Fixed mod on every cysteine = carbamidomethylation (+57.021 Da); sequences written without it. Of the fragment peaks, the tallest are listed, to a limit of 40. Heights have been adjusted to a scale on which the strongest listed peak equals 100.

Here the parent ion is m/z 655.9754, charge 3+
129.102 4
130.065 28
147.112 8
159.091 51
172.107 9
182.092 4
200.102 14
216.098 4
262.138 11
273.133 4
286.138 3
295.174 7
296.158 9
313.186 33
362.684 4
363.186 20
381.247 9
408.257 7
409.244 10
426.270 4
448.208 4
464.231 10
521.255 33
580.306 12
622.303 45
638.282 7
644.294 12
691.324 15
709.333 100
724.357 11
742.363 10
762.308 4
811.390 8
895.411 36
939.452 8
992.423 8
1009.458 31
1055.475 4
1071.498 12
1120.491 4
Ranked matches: {"QALLGDSGSQNWSTGTTDK": "99%"}
PTMs: none; Theoretical neutral mass: 1964.9076 Da; Mass error: -1.6 ppm; Intensity explained: 89%; Cleavages seen: 13 of 18; Taxon: Homo sapiens; Observed mass: 1964.904 Da
Annotated peaks: y(7) (709.333), immonium W (159.091), y(6) (622.303), y(8) (895.411), y(5) (521.255), b(3) (313.186), y(9) (1009.458), y(3) (363.186), y(7)-H2O (691.324), b(2) (200.102), b(6)-H2O (580.306), b(11) (1071.498), b(8)-H2O (724.357), y(2) (262.138), y(4) (464.231), b(4)-NH3 (409.244), b(8) (742.363), b(3)-NH3 (296.158), a(2) (172.107), b(9)-H2O (811.390), y(9)-NH3 (992.423), y(1) (147.112), b(10)-H2O (939.452), b(3)-H2O (295.174), b(4)-H2O (408.257), b(2)-H2O (182.092), b(4) (426.270), y(1)-H2O (129.102), y(10)-NH3 (1120.491), y(15)-NH3++ (762.308), y(8)++ (448.208), internal SQ (216.098), internal LGD (286.138)

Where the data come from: The sample is from Homo sapiens. Digested with trypsin. Fragmentation: HCD.